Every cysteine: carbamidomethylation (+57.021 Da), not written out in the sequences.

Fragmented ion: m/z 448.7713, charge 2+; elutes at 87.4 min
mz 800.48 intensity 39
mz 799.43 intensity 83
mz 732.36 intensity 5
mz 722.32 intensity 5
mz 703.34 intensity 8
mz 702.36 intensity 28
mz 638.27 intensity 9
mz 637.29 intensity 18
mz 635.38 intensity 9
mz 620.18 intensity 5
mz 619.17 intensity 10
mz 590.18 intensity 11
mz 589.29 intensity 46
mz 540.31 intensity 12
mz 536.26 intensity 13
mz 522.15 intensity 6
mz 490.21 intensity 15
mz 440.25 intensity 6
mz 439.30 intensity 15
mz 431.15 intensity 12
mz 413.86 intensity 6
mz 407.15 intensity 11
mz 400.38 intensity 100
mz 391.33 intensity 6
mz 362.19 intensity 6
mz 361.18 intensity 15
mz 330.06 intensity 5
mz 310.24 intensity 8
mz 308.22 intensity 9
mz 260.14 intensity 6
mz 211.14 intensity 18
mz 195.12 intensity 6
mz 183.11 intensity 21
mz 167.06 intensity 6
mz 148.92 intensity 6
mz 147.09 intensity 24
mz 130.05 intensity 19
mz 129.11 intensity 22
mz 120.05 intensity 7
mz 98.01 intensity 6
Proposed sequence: PPIVETLK
Chance of being right: 90%
Other candidates: none in contention
Modified residues: none; Elemental formula: C42H73N9O12; Precursor error: -10.9 ppm; Protein's organism: Homo sapiens; Measured neutral mass: 895.528 Da; Residues whose order the peaks leave open: none
Peak labels: y1-H2O = 129.11; y1 = 147.09; a2 = 167.06; b2 = 195.12; y2 = 260.14; b3 = 308.22; y3 = 361.18; y7-H2O(2+) = 391.33; y7(2+) = 400.38; b4 = 407.15; y4 = 490.21; b5 = 536.26; y5 = 589.29; y5 iso1 = 590.18; b6 = 637.29; b6 iso1 = 638.27; y6 = 702.36; y6 iso1 = 703.34; a7 = 722.32; b7-H2O = 732.36; y7 = 799.43; y7 iso1 = 800.48

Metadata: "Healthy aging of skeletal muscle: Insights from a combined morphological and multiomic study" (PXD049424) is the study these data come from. Taxonomy: Homo sapiens. Sample conditions: material: skeletal muscle biopsy; clinical group: healthy (no neuromuscular disorder); extract: whole tissue protein lysate, tryptic digest. Enzymatic digestion was performed using trypsin. Fragmentation was carried out by HCD, with Orbitrap Fusion Lumos as the instrument. Fragment tolerance: 0.5 m/z.